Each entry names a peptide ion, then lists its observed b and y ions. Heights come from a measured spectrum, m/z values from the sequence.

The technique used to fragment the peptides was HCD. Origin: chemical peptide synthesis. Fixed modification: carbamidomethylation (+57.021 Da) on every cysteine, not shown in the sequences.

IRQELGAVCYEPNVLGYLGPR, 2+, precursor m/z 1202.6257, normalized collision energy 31
1085.6102 ... 100 = y10
1319.6412 ... 64 = b11
527.2936 ... 30 = b4
1537.7468 ... 25 = y13
1214.6528 ... 17 = y11
662.3621 ... 15 = y6
329.1932 ... 15 = y3
1764.8738 ... 13 = y16
640.3777 ... 12 = b5
270.1924 ... 12 = b2
1636.8152 ... 12 = y14
775.4461 ... 12 = y7
175.1190 ... 10 = y1

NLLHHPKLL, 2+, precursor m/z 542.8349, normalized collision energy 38
228.1343 ... 100 = b2
470.3337 ... 83 = y4
132.1019 ... 56 = y1
245.1860 ... 48 = y2
478.2773 ... 40 = b4
341.2183 ... 36 = b3
615.3362 ... 34 = b5
607.3926 ... 30 = y5
373.2809 ... 28 = y3
744.4515 ... 27 = y6
420.7456 ... 18 = b7++

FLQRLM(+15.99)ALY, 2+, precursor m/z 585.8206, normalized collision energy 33
182.0812 ... 100 = y1
876.4760 ... 80 = b7
989.5601 ... 39 = b8
805.4389 ... 23 = b6
910.4815 ... 23 = y7
261.1598 ... 20 = b2
403.2231 ... 16 = b6++
658.4035 ... 13 = b5
545.3195 ... 12 = b4
495.2837 ... 9 = b8++
295.1652 ... 9 = y2
438.7416 ... 8 = b7++